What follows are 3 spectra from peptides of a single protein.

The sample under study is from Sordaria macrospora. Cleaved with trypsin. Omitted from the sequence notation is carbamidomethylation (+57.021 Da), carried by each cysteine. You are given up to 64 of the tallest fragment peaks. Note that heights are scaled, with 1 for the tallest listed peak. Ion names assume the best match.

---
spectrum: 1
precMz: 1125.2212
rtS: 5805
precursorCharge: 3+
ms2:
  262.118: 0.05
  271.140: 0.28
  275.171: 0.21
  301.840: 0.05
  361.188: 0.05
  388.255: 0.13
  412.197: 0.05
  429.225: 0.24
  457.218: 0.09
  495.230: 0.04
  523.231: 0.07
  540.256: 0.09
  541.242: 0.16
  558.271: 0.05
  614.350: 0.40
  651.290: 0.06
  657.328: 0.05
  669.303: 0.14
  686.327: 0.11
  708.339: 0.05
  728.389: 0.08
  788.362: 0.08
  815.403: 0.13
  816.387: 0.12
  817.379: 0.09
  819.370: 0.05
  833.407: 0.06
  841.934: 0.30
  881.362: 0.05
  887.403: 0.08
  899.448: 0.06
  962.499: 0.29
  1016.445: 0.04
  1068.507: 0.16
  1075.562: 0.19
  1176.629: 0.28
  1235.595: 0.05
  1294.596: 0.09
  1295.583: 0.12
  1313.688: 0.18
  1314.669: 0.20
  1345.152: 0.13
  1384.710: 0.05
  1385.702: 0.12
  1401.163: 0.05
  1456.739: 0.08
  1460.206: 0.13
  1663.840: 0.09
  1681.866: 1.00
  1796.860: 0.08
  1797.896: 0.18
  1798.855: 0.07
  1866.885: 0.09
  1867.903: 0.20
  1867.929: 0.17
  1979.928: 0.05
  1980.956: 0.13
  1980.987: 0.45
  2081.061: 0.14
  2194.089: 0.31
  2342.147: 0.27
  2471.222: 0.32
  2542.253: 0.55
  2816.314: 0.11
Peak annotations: internal FN at 262.118, b3 at 271.140, y3 at 275.171, internal FNV at 361.188, y4 at 388.255, a4 at 429.225, b4 at 457.218, b5-H2O at 540.256, b5-NH3 at 541.242, b5 at 558.271, y6 at 614.350, b6-NH3 at 669.303, b6 at 686.327, y7 at 728.389, b7 at 833.407, b8-NH3 at 887.403, y9 at 962.499, b9-NH3 at 1016.445, y10 at 1075.562, y11 at 1176.629, y23^2 at 1235.595, b11 at 1294.596, y12 at 1313.688, y13 at 1384.710, y16-H2O at 1663.840, y16 at 1681.866, y17 at 1796.860, y18 at 1867.929, y19 at 1980.987, y21 at 2194.089, b23-NH3 at 2542.253
Possible sequences:
1. VGNWTQFAEFNVLADPEAAHTIFSNPELAGK - 99%

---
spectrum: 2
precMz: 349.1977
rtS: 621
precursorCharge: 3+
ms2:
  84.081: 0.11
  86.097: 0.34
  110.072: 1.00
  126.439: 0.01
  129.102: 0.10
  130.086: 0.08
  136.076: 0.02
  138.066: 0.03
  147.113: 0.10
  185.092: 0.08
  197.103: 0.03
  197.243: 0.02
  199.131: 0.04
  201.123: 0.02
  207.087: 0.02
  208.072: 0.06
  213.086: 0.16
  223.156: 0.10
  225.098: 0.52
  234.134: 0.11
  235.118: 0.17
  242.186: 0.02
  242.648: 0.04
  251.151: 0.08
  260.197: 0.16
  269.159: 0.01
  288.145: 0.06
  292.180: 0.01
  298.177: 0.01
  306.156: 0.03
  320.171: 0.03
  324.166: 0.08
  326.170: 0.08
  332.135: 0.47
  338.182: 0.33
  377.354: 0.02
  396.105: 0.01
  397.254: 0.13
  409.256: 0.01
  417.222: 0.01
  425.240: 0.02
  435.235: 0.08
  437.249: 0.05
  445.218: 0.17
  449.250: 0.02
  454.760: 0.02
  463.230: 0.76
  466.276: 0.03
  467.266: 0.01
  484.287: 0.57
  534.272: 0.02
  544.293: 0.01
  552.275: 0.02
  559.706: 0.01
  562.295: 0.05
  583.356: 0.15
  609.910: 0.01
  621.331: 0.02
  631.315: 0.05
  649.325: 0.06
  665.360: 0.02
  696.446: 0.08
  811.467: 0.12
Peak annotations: imm. K-NH3 at 84.081, imm. L/I at 86.097, imm. H at 110.072, y1-H2O at 129.102, y1-NH3 at 130.086, y1 at 147.113, internal PD-CO at 185.092, internal SH-CO at 197.103, y3^2 at 199.131, internal SH-H2O at 207.087, internal PD at 213.086, internal HI-CO at 223.156, internal SH at 225.098, y4-NH3^2 at 234.134, b2 at 235.118, y2-H2O at 242.186, y4^2 at 242.648, internal HI at 251.151, y2 at 260.197, y5^2 at 292.180, internal VSH-H2O at 306.156, internal SHI-H2O at 320.171, internal VSH at 324.166, internal PDL at 326.170, b3-H2O at 332.135, internal SHI at 338.182, y3 at 397.254, internal PDLV at 425.240, a4 at 435.235, internal LVSH at 437.249, b4-H2O at 445.218, y8^2 at 454.760, b4 at 463.230, y4-H2O at 466.276, y4-NH3 at 467.266, y4 at 484.287, b5-H2O at 544.293, b5 at 562.295, y5 at 583.356, a6 at 621.331, b6-H2O at 631.315, b6 at 649.325, y6 at 696.446, y7 at 811.467
Possible sequences:
1. HPDLVSHIK - 99%

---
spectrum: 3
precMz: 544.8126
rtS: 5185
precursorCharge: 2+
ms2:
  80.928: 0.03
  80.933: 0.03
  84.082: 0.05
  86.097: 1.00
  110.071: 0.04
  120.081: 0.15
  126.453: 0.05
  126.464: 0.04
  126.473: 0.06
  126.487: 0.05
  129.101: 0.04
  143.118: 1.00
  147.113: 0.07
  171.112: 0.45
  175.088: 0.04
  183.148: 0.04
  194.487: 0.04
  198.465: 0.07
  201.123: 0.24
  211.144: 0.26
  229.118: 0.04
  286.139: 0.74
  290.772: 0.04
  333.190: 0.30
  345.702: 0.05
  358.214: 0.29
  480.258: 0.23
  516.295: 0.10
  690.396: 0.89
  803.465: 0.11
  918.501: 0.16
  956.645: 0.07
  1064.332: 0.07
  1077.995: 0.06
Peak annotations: imm. K-NH3 at 84.082, imm. L/I at 86.097, imm. F at 120.081, y1-H2O at 129.101, a2 at 143.118, y1 at 147.113, b2 at 171.112, internal IP-CO at 183.148, internal LD-CO at 201.123, internal IP at 211.144, internal LD at 229.118, b3 at 286.139, y2 at 333.190, y5^2 at 345.702, internal PLF at 358.214, y3 at 480.258, y8^2 at 516.295, y5 at 690.396, y6 at 803.465, y7 at 918.501
Possible sequences:
1. GLDIPLFWK - 99%

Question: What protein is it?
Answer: Inosine/uridine-preferring nucleoside hydrolase domain-containing protein (SMACR_04953, A0A8S9A497).

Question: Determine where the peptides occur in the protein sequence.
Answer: HPDLVSHIK (148-156), VGNWTQFAEFNVLADPEAAHTIFSNPELAGK (183-213), GLDIPLFWK (366-374).

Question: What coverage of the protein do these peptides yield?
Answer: The protein has 397 residues and they cover 49 of them (12%).